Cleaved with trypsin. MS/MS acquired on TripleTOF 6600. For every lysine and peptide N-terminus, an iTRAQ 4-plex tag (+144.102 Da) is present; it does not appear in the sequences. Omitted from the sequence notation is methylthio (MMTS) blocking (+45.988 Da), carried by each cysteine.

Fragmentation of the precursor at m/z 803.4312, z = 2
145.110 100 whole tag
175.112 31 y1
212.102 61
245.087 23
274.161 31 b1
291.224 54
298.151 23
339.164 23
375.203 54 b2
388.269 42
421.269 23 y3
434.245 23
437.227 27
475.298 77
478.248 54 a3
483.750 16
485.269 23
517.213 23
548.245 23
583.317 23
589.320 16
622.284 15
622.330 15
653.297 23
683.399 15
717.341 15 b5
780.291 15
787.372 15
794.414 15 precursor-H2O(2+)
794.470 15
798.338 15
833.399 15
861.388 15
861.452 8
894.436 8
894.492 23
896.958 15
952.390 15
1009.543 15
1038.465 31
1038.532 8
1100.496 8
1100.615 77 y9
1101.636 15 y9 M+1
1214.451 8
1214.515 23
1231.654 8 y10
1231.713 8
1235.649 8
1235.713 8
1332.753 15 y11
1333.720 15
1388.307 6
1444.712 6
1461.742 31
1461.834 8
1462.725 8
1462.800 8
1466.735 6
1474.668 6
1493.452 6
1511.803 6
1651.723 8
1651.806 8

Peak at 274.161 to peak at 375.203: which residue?
Between the peaks lies a gap of 101.042, matching threonine (T), for which the residue mass is 101.048.

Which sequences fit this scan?
ETMPNIQQVFVR (confidence 99%)

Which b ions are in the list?
b1, b2 and b5.